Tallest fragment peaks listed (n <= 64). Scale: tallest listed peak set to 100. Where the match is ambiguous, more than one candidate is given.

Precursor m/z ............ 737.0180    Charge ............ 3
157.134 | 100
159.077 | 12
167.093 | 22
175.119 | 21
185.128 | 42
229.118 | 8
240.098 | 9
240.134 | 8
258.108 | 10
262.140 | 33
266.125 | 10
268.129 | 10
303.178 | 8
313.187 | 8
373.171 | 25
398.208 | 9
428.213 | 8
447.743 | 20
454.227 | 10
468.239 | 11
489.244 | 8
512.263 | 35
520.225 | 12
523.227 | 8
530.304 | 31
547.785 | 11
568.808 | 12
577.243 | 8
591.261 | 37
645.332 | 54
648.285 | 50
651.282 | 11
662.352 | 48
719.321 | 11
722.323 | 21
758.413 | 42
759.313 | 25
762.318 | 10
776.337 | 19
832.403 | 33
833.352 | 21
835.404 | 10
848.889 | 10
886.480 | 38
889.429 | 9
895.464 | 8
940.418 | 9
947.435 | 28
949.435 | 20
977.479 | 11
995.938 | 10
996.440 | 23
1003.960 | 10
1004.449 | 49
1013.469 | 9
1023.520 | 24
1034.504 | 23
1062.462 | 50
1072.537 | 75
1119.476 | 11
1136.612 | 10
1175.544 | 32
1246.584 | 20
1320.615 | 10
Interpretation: ALQEAH[Carbamidomethyl]QQALDDLQAEEDK
Confidence: 0.70
Close rivals: other 0.30
Precursor neutral mass: 2208.032 Da
Marked peaks: 262.140 (y_2); 520.225 (y_4); 591.261 (y_5); 719.321 (y_6); 832.403 (y_7); 947.435 (y_8); 1062.462 (y_9); 1175.544 (y_10); 1246.584 (y_11); 848.889 (y_14^2); 185.128 (b_2); 313.187 (b_3); 835.404 (b_7); 1034.504 (b_9); 373.171 (y_3-H2O); 523.227 (y_9-NH3^2); 940.418 (y_16-NH3^2); 1003.960 (y_17-H2O^2); 1004.449 (y_17-NH3^2); 157.134 (a_2); 428.213 (int QALD)

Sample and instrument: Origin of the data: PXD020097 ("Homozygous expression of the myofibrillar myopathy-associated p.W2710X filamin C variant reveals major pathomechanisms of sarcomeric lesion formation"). Sample: Mus musculus. Recorded for this sample: material: soleus muscle fiber sarcoplasm, laser-microdissected; extract: tryptic digest. The proteins were cleaved with trypsin. Note that the instrument was Q Exactive.